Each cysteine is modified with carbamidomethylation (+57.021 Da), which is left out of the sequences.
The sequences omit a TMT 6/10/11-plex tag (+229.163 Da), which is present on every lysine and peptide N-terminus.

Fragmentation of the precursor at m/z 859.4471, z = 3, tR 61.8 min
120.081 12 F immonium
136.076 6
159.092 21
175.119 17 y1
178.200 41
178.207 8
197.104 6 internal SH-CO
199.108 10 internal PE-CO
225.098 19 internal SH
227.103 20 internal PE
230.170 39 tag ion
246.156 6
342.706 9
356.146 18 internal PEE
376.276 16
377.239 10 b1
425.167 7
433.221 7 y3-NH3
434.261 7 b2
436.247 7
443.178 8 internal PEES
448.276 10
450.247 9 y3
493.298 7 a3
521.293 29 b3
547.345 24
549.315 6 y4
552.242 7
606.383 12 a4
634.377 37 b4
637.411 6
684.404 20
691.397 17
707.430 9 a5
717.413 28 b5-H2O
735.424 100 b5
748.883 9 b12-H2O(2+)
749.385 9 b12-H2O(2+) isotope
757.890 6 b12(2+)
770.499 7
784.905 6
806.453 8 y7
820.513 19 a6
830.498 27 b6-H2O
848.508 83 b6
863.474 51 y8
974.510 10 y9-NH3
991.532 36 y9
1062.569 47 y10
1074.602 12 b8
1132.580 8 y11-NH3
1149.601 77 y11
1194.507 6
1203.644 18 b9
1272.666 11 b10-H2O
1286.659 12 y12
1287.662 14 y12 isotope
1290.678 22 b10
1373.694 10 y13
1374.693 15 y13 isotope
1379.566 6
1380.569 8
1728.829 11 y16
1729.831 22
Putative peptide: FGSLTLPEESHSAQGASVVFQR - about even, 60% / FGSLTLPEESHSAQGSAVVFQR - about even, 40%

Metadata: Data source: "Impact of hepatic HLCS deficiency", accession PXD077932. Sampled organism(s): Mus musculus. Experimental condition: run type: fraction series; material: liver; genotype: Hlcs floxed; time: 24 h fasted; tmt mix: eGFP-injected control and iCre-injected Hlcs liver knockout; fraction: 6. The proteins were cleaved with trypsin. The mass spectrometer used was Orbitrap Fusion Lumos, with HCD as the fragmentation method.